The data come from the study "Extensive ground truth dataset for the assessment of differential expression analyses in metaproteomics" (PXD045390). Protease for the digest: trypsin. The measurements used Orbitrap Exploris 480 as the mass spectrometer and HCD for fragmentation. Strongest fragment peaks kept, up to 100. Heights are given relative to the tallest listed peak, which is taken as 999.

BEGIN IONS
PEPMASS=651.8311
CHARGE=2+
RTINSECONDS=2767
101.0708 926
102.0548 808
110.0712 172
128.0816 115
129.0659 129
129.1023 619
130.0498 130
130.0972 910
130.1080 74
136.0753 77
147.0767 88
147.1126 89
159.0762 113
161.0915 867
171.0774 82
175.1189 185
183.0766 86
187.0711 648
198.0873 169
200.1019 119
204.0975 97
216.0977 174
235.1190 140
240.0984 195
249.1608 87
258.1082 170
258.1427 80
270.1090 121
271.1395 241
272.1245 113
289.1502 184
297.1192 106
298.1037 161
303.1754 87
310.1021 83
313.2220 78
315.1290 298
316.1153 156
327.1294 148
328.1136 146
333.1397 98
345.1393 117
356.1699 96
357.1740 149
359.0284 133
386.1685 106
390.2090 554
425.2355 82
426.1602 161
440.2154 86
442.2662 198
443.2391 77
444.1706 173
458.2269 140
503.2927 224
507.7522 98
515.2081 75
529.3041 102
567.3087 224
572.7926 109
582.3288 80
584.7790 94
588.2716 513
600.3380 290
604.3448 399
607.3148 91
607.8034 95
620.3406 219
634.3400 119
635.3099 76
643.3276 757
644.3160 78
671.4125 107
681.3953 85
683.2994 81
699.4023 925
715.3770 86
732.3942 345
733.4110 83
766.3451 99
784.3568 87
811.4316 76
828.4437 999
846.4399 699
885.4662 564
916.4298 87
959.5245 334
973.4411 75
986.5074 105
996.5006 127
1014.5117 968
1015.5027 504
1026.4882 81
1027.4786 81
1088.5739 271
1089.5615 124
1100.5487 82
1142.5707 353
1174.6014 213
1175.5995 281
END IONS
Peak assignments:
  161.09 y2 +AA
  289.15 y3 +Q
  313.22 b3 +KLA
  442.27 b4 +E
  529.30 b5 +S
  600.34 b6 +A
  699.40 b7 +V
  828.44 b8 +E
  885.47 b9 +G
  443.24 b9 2+
  1014.51 b10 +E
  507.75 b10 2+
  1142.57 b11 +Q
  607.31 b12 2+ +A
  271.14 y3-H2O
  272.12 y3-NH3
  425.24 b4-NH3
  582.33 b6-H2O
  681.40 b7-H2O
  811.43 b8-NH3
  996.50 b10-H2O
  671.41 a7
  643.33 parent-NH3 2+
  258.14 internal-SAV
  297.12 internal-GEQ-H2O
  298.10 internal-EGE-H2O
  315.13 internal-GEQ
  316.12 internal-EGE
  357.17 internal-AVEG
  386.17 internal-GEQA
  444.17 internal-EGEQ
  101.07 Imm-Q
  102.05 Imm-E
Peptide: KLAESAVEGEQAA
Chance of being right: 99%
Other possibilities: none
Mods: none; Formula: C54H91N15O22; Theoretical neutral mass: 1301.6463 Da; Precursor mass error: +1.0 ppm; Intensity explained: 45%; Protein match: Transmembrane AMP-binding acyltransferase family protein (RL1108, Q1MKA1)
Likely also present: QSELNQTISQR [z=2] - y1 175.12, b2 216.10, y2 303.18, b3 345.14, y3 390.21, b4 458.23, y4 503.29, y5 604.34, y6 732.39, y7 846.44, y8 959.52, y9 1088.57, y10 1175.60